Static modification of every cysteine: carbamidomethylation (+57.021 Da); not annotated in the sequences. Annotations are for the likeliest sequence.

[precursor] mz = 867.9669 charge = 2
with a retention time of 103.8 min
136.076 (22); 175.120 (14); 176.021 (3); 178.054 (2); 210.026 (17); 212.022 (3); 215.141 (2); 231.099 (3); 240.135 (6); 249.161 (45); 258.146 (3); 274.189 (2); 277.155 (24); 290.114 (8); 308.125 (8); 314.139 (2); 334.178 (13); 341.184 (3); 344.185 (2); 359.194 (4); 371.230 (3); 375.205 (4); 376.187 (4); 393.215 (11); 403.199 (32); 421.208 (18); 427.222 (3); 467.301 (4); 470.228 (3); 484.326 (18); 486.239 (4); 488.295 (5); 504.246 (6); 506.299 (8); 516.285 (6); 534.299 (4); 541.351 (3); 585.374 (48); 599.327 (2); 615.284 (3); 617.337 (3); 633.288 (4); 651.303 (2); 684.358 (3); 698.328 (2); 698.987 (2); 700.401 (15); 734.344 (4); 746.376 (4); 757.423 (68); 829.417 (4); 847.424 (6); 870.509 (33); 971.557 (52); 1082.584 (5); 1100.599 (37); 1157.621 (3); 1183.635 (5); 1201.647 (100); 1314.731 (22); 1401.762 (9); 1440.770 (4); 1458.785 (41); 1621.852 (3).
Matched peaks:
175.120,y1 +R
274.189,y2 +V
484.326,y4 +PL
585.374,y5 +T
700.401,y6 +D
757.423,y7 +G
870.509,y8 +I
971.557,y9 +T
1100.599,y10 +E
1201.647,y11 +T
1314.731,y12 +I
1401.762,y13 +S
1458.785,y14 +G
1621.852,y15 +Y
277.155,b2 +IY
334.178,b3 +G
421.208,b4 +S
534.299,b5 +I
467.301,y4-NH3
1082.584,y10-H2O
1183.635,y11-H2O
1440.770,y14-H2O
403.199,b4-H2O
516.285,b5-H2O
617.337,b6-H2O
746.376,b7-H2O
847.424,b8-H2O
249.161,a2
393.215,a4
506.299,a5
215.141,int(IT)
231.099,int(TE)
240.135,int(GSI-H2O)
258.146,int(GSI)
290.114,int(YGS-H2O)
308.125,int(YGS)
344.185,int(ITE)
359.194,int(GSIT)
427.222,int(DTPL)
136.076,imm(Y)
Proposed sequence: IYGSITETIGDTPLVR
Confidence in the match: 0.99
Modifications: none
Formula: C77H127N19O26
Precursor error: -0.4 ppm
Share of listed intensity explained: 88%
Cleavages seen: 14 of 15
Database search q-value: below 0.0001
Observed mass: 1733.919 Da

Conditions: Peptides were produced with trypsin as the protease. Mass spectrometer used: Q Exactive.